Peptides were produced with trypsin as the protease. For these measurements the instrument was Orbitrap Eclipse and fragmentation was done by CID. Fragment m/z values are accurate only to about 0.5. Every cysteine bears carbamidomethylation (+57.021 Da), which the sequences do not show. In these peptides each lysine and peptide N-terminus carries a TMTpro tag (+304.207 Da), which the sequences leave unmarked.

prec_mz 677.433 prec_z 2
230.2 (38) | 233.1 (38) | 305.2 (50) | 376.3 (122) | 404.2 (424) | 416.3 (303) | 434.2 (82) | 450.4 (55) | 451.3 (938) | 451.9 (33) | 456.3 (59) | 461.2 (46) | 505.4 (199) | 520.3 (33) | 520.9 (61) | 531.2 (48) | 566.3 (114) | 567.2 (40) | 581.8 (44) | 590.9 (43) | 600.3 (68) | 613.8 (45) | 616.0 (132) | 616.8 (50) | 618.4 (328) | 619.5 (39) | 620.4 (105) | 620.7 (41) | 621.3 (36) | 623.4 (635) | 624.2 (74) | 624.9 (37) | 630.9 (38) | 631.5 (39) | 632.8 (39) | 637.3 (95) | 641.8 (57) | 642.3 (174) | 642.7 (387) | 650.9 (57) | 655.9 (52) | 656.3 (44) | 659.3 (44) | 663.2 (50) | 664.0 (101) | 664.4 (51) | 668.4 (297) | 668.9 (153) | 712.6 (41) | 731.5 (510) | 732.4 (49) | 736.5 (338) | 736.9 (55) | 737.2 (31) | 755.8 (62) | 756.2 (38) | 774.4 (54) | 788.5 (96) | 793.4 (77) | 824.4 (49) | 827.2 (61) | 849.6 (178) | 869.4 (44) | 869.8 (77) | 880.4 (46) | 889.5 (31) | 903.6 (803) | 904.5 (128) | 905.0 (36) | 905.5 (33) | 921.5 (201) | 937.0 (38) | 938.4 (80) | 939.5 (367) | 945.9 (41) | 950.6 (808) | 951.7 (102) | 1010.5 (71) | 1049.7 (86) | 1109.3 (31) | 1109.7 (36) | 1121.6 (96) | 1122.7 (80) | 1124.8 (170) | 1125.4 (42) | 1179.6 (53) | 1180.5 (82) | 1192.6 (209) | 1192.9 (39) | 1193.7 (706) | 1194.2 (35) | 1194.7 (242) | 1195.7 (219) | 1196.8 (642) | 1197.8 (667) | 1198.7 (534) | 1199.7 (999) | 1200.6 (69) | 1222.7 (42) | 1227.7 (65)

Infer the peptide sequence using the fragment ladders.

Precursor: m/z 677.433; charge: 2+; neutral mass: 1352.851 Da.

The y ladder begins at 19.018 (water plus a proton) and is read from the C-terminus:
y1 451.3: +432.3 = K(+304.21)
y2 566.3: +115.0 = D
y3 623.4: +57.1 = G
y4 736.5: +113.1 = L/I
y5 849.6: +113.1 = L/I
y6 950.6: +101.0 = T
Remainder from the last y ion to MH+: 403.3 = V with the terminal +304.21

b fragments, read from the N-terminus, starting with one proton (1.007):
b1 404.2: +403.2 = V with the terminal +304.21
b2 505.4: +101.2 = T
b3 618.4: +113.0 = L/I
b4 731.5: +113.1 = L/I
b5 788.5: +57.0 = G
b6 903.6: +115.1 = D
How far from the last b ion to MH+ minus water? 432.2 = K(+304.21)

Match: VTLLGDK, calculated mass 1352.852 Da. Note that the steps do not separate L from I.

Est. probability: 0.98
Labelled peaks: 376.3 [a1]; 404.2 [b1]; 434.2 [y1-NH3]; 451.3 [y1]; 505.4 [b2]; 566.3 [y2]; 567.2 [y2 iso1]; 600.3 [b3-H2O]; 618.4 [b3]; 619.5 [b3 iso1]; 623.4 [y3]; 668.4 [prec-H2O++]; 731.5 [b4]; 732.4 [b4 iso1]; 736.5 [y4]; 788.5 [b5]; 849.6 [y5]; 903.6 [b6]; 904.5 [b6 iso1]; 950.6 [y6]; 951.7 [y6 iso1]